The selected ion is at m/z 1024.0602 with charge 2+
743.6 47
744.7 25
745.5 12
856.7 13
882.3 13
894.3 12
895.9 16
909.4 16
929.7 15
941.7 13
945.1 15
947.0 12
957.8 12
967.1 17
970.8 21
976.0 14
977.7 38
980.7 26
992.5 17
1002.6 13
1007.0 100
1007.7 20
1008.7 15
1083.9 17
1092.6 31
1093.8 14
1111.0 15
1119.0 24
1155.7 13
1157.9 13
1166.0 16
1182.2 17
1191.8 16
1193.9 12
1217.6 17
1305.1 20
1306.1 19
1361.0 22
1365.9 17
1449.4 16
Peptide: (-17.03)-QNTFTIGALYVLDPLTAVK (high)
Mods: cyclisation to pyroglutamate on the N-terminus
Calculated monoisotopic mass: 2046.1037 Da
Mass error: +1.0 ppm
Matched intensity: 29%
Backbone bonds with an ion: 5 of 18
Protein's organism: Selaginella moellendorffii
Observed mass: 2046.106 Da
Order not fixed by the main ion series: Q1-G7, A8-L9, D13-K19
Assignments:
ion	m/z
y(7)	743.6
y(7) M+1	744.7
b(7)	745.5
y(8)	856.7
b(9)	929.7
b(10)	1092.6
b(10) M+1	1093.8
y(10)	1119.0
b(11)	1191.8
b(12)	1305.1
b(12) M+1	1306.1

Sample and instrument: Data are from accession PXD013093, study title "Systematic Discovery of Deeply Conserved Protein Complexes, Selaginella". The sample was obtained from Selaginella moellendorffii. Conditions of this sample: run type: fraction series; material: green tissue; extract: native protein extract, size exclusion chromatography; fraction: SEC fraction 06. Proteolytic enzyme: trypsin. The peptides were measured on Orbitrap Fusion Lumos. Fragment tolerance: 0.5 m/z.